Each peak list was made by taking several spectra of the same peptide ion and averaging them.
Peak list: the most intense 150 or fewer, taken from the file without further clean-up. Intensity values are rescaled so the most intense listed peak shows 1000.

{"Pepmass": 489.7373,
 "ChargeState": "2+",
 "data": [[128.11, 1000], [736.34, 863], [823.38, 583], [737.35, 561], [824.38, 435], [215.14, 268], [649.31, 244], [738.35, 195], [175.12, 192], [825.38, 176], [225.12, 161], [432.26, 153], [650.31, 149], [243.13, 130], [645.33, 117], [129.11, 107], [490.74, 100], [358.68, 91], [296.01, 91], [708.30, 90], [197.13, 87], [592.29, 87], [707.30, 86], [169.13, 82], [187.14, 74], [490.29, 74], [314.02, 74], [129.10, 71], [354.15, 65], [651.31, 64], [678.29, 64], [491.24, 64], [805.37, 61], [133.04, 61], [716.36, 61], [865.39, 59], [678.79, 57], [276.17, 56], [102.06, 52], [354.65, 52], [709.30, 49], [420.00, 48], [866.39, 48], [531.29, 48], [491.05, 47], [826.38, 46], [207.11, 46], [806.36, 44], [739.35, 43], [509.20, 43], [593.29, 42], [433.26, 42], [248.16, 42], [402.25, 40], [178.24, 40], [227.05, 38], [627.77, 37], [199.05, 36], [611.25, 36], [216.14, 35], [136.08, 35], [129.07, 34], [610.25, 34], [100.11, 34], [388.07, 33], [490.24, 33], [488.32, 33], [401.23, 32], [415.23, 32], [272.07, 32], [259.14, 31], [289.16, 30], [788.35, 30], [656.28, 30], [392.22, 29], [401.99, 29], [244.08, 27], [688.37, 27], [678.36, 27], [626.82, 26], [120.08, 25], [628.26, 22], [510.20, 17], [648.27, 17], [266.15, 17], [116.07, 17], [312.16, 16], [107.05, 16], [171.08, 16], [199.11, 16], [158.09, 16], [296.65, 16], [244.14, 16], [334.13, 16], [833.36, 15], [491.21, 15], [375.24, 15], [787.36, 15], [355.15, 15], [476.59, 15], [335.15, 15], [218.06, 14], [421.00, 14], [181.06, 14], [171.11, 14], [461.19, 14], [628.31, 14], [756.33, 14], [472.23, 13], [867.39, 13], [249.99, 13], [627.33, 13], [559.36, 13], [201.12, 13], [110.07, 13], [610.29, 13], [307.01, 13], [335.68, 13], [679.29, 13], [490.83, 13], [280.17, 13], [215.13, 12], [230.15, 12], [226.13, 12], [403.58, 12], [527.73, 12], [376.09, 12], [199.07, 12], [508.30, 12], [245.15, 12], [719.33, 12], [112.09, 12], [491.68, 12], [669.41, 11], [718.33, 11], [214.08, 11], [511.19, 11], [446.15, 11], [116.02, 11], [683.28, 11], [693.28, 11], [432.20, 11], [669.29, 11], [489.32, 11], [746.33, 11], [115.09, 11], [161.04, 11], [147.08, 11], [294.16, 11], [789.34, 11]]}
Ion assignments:
112.09,imm. R-NH3
128.11,a1
129.11,imm. R
133.04,imm. C(cam)
158.09,y1-NH3
175.12,y1
201.12,int(VT)
215.14,a2
216.14,a2 13C
218.06,int(GC[+57.0215])
225.12,b2-H2O
226.13,b2-H2O 13C
243.13,b2
244.14,b2 13C
259.14,y2-NH3
276.17,y2
296.65,y5 2+
312.16,b3-H2O
375.24,y3
415.23,y4-NH3
432.26,y4
433.26,y4 13C
592.29,y5
593.29,y5 13C
649.31,y6
650.31,y6 13C
651.31,y6 13C2
718.33,y7-H2O
736.34,y7
737.35,y7 13C
738.35,y7 13C2
739.35,y7 13C3
805.37,y8-H2O
806.36,y8-H2O 13C
823.38,y8
824.38,y8 13C
825.38,y8 13C2
826.38,y8 13C3
Putative peptide: [+42.0106]-ISSGC[+57.0215]GVTR
Probability correct: 0.99
Formula: C38H67N13O15S; Protein match: Keratin, type II cuticular Hb5 (KRT85, P78386); Residues: 8-16; Protein's organism: Homo sapiens

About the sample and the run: The sample comes from Homo sapiens. Fragmentation method: HCD.